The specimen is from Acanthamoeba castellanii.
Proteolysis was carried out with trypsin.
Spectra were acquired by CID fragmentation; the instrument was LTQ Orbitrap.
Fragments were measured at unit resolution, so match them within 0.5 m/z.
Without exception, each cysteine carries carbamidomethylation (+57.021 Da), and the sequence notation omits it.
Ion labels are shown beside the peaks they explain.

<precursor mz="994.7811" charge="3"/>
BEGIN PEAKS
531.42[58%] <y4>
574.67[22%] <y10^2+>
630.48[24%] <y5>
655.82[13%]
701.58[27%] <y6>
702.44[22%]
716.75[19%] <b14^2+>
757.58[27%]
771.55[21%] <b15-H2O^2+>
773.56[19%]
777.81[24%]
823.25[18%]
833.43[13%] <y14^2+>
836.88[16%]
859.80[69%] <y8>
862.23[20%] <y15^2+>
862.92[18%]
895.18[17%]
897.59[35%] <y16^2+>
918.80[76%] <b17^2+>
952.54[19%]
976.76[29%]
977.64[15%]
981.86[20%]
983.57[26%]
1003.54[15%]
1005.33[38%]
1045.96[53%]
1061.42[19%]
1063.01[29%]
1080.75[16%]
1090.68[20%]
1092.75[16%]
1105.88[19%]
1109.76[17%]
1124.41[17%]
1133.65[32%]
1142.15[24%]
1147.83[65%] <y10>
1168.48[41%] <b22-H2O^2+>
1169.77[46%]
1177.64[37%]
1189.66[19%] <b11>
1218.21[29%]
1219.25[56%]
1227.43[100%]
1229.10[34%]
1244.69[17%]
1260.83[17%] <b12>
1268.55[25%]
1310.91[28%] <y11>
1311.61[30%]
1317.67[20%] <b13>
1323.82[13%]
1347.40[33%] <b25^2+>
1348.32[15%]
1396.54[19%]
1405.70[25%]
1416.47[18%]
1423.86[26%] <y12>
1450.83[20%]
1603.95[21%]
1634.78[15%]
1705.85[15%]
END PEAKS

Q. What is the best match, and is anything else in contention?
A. GSHVEYNSADEAGNQLYCQSAAVQIDR [0.99]

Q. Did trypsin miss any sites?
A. No, none.

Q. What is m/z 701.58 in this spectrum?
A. The peak at m/z 701.58 is the ion y6, which here means the last 6 residues (AVQIDR), charge 1+.